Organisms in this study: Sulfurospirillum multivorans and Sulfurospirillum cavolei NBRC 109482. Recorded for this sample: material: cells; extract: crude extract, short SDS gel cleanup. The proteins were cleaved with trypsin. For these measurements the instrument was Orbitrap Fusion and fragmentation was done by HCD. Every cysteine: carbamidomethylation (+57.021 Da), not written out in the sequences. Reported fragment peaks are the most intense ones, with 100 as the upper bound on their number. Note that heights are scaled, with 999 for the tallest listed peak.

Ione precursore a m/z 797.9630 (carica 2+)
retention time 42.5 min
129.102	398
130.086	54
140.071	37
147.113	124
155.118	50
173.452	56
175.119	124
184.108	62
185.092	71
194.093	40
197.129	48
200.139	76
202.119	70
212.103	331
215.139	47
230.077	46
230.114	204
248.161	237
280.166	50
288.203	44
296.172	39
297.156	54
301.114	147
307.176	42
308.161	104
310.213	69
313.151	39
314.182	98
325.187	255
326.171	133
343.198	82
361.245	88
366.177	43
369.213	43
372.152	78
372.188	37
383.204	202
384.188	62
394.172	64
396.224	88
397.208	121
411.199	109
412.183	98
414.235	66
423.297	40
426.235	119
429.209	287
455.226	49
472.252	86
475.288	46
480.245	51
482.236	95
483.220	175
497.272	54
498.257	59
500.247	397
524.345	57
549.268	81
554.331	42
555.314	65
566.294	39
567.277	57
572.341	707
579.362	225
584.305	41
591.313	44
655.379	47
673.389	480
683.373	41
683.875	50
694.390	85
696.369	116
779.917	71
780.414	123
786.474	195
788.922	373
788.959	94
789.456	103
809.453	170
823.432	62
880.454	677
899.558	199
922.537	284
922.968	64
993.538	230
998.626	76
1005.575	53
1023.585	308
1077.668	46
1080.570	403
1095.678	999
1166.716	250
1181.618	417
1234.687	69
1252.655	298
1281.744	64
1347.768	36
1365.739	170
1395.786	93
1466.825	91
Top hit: KANDAPVLITPNLTK
Probability correct: 99%
Precursor error: +1.5 ppm
Explained intensity: 61%
Backbone bonds with an ion: 14 of 14
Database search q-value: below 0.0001
Protein match: Flagellar Assembly Protein A N-terminal region domain-containing protein (SMUL_1476, A0AA86ALC4)
Location: 272-286
Taxon: Sulfurospirillum multivorans
Residues the ladder does not order: none
Assignments: y(1) 147.11, y(2) 248.16, y(3) 361.25, y(4) 475.29, y(5) 572.34, y(6) 673.39, y(7) 786.47, y(8) 899.56, y(9) 998.63, y(10) 1095.68, y(11) 1166.72, y(12) 1281.74, y(13) 1395.79, y(14) 1466.83, b(2) 200.14, b(3) 314.18, b(4) 429.21, b(5) 500.25, b(7) 696.37, b(8) 809.45, b(9) 922.54, b(10) 1023.59, b(12) 1234.69, b(13) 1347.77, y(1)-H2O 129.10, y(1)-NH3 130.09, y(5)-H2O 554.33, y(5)-NH3 555.31, y(6)-H2O 655.38, y(10)-H2O 1077.67, b(3)-H2O 296.17, b(3)-NH3 297.16, b(4)-H2O 411.20, b(4)-NH3 412.18, b(5)-H2O 482.24, b(5)-NH3 483.22, b(8)-H2O^2+ 396.22, b(10)-H2O 1005.58, a(5) 472.25, precursor-H2O^2+ 788.96, precursor-NH3^2+ 789.46, internal-PN-CO 184.11, internal-PV 197.13, internal-PN 212.10, internal-IT 215.14, internal-ND 230.08, internal-AND 301.11, internal-PVL 310.21, internal-TPN 313.15, internal-PNL 325.19, internal-ANDA 372.15, internal-PVLI 423.30, internal-ITPN 426.24, internal-PVLIT 524.35
Probable co-eluting peptide: QTLATSIGEDYKIR (2+, m/z 797.93): y(1) 175.12, b(2) 230.11, y(2) 288.20, b(3) 343.20, b(4) 414.24, y(4) 579.36, y(5) 694.39, y(6) 823.43, y(7) 880.45, y(8) 993.54, y(9) 1080.57, y(10) 1181.62, y(11) 1252.66, y(12) 1365.74